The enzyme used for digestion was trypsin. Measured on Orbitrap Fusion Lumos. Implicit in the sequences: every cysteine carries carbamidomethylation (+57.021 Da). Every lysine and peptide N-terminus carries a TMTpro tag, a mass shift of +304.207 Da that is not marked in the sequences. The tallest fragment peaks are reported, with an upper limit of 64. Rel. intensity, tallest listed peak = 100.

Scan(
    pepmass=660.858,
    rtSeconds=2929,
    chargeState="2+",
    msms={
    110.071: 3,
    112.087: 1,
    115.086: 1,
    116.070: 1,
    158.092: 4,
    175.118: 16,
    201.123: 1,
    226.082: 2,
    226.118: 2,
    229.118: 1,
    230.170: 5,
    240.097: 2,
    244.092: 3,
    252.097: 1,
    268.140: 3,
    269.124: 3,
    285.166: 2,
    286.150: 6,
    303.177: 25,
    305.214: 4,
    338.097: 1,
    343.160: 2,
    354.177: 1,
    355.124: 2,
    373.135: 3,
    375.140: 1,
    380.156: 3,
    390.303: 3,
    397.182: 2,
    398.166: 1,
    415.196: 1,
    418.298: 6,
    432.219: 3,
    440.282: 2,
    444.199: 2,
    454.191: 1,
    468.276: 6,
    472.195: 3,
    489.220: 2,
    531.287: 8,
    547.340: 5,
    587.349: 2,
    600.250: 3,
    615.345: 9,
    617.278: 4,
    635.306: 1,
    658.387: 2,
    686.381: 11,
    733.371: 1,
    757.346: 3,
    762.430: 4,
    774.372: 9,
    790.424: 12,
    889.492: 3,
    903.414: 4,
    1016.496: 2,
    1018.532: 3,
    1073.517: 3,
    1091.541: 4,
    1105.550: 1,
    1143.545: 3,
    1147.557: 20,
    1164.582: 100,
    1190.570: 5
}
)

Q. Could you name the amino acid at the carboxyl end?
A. That is arginine (R).

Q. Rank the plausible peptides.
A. LENEVEQR - 0.99

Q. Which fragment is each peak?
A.
  303.177 y2
  175.118 y1
  790.424 b4
  774.372 y6
  531.287 y4
  418.298 b1
  286.150 y2-NH3
  547.340 b2
  305.214 intact tag
  158.092 y1-NH3
  903.414 y7
  762.430 a4
  889.492 b5
  390.303 a1
  757.346 y6-NH3
  373.135 internal ENE
  432.219 y3
  1018.532 b6
  355.124 internal ENE-H2O
  343.160 internal NEV
  285.166 y2-H2O
  415.196 y3-NH3
  112.087 imm. R-NH3

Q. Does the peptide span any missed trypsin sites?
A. None present.

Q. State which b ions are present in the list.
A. b1, b2, b4, b5 and b6.